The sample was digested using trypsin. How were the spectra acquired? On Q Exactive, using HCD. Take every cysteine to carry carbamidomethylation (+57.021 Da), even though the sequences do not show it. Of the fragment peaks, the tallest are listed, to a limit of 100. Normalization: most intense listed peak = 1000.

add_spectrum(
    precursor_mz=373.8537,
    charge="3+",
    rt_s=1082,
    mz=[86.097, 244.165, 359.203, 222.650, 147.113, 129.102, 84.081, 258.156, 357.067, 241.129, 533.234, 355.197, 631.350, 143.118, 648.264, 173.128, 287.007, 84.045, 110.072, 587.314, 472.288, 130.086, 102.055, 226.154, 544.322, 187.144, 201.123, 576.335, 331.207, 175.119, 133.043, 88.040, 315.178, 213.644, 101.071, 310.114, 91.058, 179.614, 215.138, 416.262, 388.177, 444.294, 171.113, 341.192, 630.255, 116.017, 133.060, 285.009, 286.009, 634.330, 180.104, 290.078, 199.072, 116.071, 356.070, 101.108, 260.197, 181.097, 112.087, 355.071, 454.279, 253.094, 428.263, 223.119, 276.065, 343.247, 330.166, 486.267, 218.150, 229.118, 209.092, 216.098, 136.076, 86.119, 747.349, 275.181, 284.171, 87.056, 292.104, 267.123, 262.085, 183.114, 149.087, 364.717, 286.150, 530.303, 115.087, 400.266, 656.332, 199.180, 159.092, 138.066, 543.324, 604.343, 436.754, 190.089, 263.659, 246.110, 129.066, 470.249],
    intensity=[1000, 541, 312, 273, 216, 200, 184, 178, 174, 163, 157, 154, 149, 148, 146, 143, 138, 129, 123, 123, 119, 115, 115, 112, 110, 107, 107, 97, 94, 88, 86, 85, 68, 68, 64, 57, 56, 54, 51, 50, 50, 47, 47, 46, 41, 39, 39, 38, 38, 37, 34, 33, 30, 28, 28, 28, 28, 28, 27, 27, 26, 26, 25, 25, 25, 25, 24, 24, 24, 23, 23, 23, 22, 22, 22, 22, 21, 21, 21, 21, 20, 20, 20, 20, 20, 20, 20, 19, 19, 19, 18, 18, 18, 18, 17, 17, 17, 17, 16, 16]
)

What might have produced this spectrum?
#1 TRTLDCEPK (confident)

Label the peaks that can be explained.
imm E-H2O (84.045); imm K-NH3 (84.081); imm L/I (86.097); imm D (88.040); imm K (101.108); imm E (102.055); imm R-NH3 (112.087); y1-H2O (129.102); y1-NH3 (130.086); imm C(cam) (133.043); y1 (147.113); b3++ (180.104); int. TL-CO (187.144); int. LD-CO (201.123); int. TL (215.138); y2-H2O (226.154); int. LD (229.118); b2-NH3 (241.129); y2 (244.165); b2 (258.156); int. CE-CO (262.085); y4++ (267.123); int. DC (276.065); int. CE (290.078); int. TLD (330.166); a3 (331.207); b3-H2O (341.192); y3-H2O (355.197); b3 (359.203); a4 (444.294); b4-H2O (454.279); b4 (472.288); int. RTLD (486.267); y4 (533.234); b5 (587.314); y5-H2O (630.255); y5 (648.264); b6 (747.349)